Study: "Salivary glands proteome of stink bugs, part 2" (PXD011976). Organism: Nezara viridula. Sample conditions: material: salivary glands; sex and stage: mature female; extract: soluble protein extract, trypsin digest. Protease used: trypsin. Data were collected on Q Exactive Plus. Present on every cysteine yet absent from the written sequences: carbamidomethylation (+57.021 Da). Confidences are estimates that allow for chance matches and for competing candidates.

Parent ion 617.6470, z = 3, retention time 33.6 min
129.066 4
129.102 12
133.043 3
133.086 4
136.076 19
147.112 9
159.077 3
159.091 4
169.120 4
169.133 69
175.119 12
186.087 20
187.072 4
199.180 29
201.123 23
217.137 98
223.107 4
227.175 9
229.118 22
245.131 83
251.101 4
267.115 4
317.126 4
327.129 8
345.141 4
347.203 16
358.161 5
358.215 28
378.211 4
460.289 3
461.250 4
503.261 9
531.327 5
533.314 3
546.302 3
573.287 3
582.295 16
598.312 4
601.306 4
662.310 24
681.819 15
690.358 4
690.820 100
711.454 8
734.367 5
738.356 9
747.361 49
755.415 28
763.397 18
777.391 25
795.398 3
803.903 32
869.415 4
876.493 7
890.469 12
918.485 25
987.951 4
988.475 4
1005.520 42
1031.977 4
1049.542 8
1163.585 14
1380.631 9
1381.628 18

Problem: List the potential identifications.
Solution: LMLIGCGTSYHSAIATR
Estimated confidence: firm

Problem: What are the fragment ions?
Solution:
immonium C(cam)	133.04
immonium Y	136.08
int(GT)	159.08
y1	175.12
int(LI-CO)	199.18
a2	217.14
int(SY-CO)	223.11
int(LI)	227.18
b2	245.13
int(SY)	251.10
y3	347.20
b3	358.22
y7++	378.21
y4	460.29
y9++	503.26
y5	531.33
y11-H2O++	573.29
y11++	582.30
y12++	662.31
y13-H2O++	681.82
y13++	690.82
y14-H2O++	738.36
y14++	747.36
y7	755.42
y15-NH3++	795.40
y15++	803.90
y16++	869.42
y8	918.49
y9-NH3	988.48
y9	1005.52
y11	1163.59
y13	1380.63

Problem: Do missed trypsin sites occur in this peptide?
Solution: No missed sites.

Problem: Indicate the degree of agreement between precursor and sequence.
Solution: By calculation the m/z is 617.6466, which means an error of +0.7 ppm.

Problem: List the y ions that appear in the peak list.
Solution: y1, y3, y4, y5, y7, y8, y9, y11, y12, y13, y14, y15 and y16.

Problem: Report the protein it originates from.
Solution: glutamine--fructose-6-phosphate transaminase (isomerizing) (NEZAVI_LOCUS15056, A0A9P0MXF1), residues 380 to 396.